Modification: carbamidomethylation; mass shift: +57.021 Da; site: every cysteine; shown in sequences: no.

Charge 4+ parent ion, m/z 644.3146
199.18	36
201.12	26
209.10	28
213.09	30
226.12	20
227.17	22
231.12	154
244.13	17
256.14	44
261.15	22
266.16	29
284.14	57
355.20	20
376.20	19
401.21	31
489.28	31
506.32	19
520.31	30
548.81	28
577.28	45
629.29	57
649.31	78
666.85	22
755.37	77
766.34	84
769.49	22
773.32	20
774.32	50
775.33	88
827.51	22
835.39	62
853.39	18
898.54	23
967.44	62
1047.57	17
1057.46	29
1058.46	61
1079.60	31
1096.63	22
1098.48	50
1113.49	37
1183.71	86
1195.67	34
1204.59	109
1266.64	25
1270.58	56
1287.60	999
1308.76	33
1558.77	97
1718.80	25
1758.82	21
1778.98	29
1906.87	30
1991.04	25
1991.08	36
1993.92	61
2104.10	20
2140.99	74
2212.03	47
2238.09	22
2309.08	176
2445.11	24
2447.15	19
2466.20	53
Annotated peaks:
y4+: 629.29
y5+ +H: 766.34
y9+: 1204.59
y10++ +K: 666.85
y12+ +PE: 1558.77
y13+ +C: 1718.80
y15+ +ST: 1906.87
y16+ +S: 1993.92
y17+ +F: 2140.99
y18+ +A: 2212.03
y19+ +P: 2309.08
b2+ +KH: 266.16
internal PEK: 355.20
Candidate sequences:
1. KHPAFSSTCPEKPDIIHFFCR 99%
PTMs: only the fixed ones
Molecular formula: C116H172N32O31S2
Theoretical neutral mass: 2573.2308 Da
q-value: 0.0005
Taxon: Nematostella vectensis
Observed mass: 2573.229 Da
Order not fixed by the main ion series: K1-H2, S7-T8, P10-E11, P13-I16, F18-R21

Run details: Organism(s): Nematostella vectensis. Cleavage enzyme: trypsin. Data were collected on Q Exactive. Note that fragments of known charge are reported as if singly charged.